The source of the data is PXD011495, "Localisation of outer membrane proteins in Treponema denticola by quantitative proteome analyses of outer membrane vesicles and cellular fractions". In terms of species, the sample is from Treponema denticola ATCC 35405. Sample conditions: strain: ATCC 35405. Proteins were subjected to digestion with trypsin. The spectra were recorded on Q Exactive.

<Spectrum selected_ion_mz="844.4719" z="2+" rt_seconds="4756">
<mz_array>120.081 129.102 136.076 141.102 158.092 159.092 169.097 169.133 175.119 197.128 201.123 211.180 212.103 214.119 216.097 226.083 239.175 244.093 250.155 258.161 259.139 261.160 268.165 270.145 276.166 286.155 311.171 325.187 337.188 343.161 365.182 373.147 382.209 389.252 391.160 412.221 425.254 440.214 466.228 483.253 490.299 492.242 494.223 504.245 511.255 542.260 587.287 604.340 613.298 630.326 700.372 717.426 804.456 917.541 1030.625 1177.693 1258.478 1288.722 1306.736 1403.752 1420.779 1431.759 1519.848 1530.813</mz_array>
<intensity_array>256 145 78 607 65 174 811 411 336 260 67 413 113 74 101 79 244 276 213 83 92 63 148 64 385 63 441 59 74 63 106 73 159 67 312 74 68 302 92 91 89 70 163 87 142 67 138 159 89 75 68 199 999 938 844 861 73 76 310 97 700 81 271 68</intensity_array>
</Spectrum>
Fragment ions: 175.119 [y1]; 276.166 [y2]; 389.252 [y3]; 490.299 [y4]; 604.340 [y5]; 717.426 [y6]; 804.456 [y7]; 917.541 [y8]; 1030.625 [y9]; 1177.693 [y10]; 1306.736 [y11]; 1420.779 [y12]; 1519.848 [y13]; 169.097 [b2]; 268.165 [b3]; 382.209 [b4]; 511.255 [b5]; 158.092 [y1-NH3]; 259.139 [y2-NH3]; 1288.722 [y11-H2O]; 1403.752 [y12-NH3]; 250.155 [b3-H2O]; 365.182 [b4-NH3]; 494.223 [b5-NH3]; 141.102 [a2]; 483.253 [a5]; 169.133 [int(PV-CO)]; 197.128 [int(PV)]; 201.123 [int(IS)]; 214.119 [int(VN)]; 216.097 [int(NT)]; 226.083 [int(NE-H2O)]; 244.093 [int(NE)]; 261.160 [int(FL)]; 311.171 [int(PVN)]; 343.161 [int(VNE)]; 391.160 [int(NEF)]; 440.214 [int(PVNE)]; 504.245 [int(NEFL)]; 587.287 [int(PVNEF)]; 120.081 [imm F]
Peptide: APVNEFLISLNTLTR
Confidence in the match: 0.99
Not ruled out: none found
Calculated monoisotopic mass: 1686.9305 Da; Precursor error: -0.7 ppm; From protein: Methyl-accepting chemotaxis protein (TDE_2270, Q73KE8); Taxon: Treponema denticola; Neutral mass: 1686.929 Da; Order not fixed by the main ion series: A1-P2